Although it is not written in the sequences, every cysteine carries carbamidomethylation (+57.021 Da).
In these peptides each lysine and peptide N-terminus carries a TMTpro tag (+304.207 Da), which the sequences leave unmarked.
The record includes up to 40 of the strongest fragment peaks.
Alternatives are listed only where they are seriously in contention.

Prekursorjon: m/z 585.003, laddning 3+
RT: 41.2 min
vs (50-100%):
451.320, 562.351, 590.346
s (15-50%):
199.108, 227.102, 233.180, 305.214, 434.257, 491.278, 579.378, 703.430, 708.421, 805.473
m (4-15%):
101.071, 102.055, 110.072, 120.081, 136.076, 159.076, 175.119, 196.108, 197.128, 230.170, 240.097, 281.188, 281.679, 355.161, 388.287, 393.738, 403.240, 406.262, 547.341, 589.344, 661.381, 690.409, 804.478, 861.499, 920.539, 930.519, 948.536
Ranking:
#1 EGVLTGSPEQK (0.99)
Modifications: only the fixed ones; Chemical formula: C64[13C]14H131N15[15N]4O25; Theoretical neutral mass: 1751.9915 Da; Explained intensity: 84%; Cleavages seen: 10 of 10; Protein's organism: Homo sapiens; Observed mass: 1751.987 Da; Order taken from the database: none
Annotation:
* 451.320 = y1
* 579.378 = y2
* 708.421 = y3
* 805.473 = y4
* 403.240 = y4^2+
* 434.257 = b1
* 491.278 = b2
* 590.346 = b3
* 703.430 = b4
* 804.478 = b5
* 861.499 = b6
* 948.536 = b7
* 281.679 = y2-NH3^2+
* 690.409 = y3-H2O
* 930.519 = b7-H2O
* 406.262 = a1
* 562.351 = a3
* 920.539 = a7
* 159.076 = int TG
* 199.108 = int PE-CO
* 227.102 = int PE
* 355.161 = int PEQ
* 101.071 = Imm-Q
* 102.055 = Imm-E
* 305.214 = tag ion

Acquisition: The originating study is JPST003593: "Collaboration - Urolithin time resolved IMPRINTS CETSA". Source organism: Homo sapiens. HEK293 cells treated, heat-challenged (IMPRINTS-CETSA), soluble proteins digested, TMT16-labelled, pooled and fractionated offline; fractions analysed by LC-MS/MS on a Q Exactive. The sample: strain: HEK293; material: cells; fraction: 8. Cleaved with trypsin. Fragmentation was carried out by HCD, with Q Exactive as the instrument.